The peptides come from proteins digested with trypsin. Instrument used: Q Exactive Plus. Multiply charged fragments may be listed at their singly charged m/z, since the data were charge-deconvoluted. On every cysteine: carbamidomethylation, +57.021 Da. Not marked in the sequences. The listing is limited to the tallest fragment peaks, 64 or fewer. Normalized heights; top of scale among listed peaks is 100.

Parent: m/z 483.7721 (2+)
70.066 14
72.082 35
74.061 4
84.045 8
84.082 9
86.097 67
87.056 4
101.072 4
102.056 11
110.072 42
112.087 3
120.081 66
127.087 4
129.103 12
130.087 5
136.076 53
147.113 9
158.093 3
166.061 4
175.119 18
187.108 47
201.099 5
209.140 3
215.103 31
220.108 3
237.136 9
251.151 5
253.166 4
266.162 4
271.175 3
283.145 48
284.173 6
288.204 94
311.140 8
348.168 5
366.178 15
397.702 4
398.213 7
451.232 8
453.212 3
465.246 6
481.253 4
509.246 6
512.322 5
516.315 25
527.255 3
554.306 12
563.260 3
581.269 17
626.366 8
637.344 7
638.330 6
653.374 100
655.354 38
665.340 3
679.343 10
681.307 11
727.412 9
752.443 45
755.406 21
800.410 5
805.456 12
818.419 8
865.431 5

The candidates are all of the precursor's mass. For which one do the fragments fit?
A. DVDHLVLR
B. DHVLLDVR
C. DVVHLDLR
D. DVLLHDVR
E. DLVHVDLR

Answer: C
Series b and y, matched ions: 5 for A, 2 for B, 8 for C, 3 for D and 4 for E.

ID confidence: probable
Ions assigned: 653.37 = y(5), 288.20 = y(2), 86.10 = immonium L/I, 187.11 = a(2), 752.44 = y(6), 110.07 = immonium H, 72.08 = immonium V, 215.10 = b(2), 516.32 = y(4), 175.12 = y(1), 366.18 = int HLD, 679.34 = b(6), 237.14 = int VH, 451.23 = b(4), 465.25 = int VHLD, 251.15 = int HL, 271.18 = y(2)-NH3, 158.09 = y(1)-NH3, 209.14 = int VH-CO, 112.09 = immonium R-NH3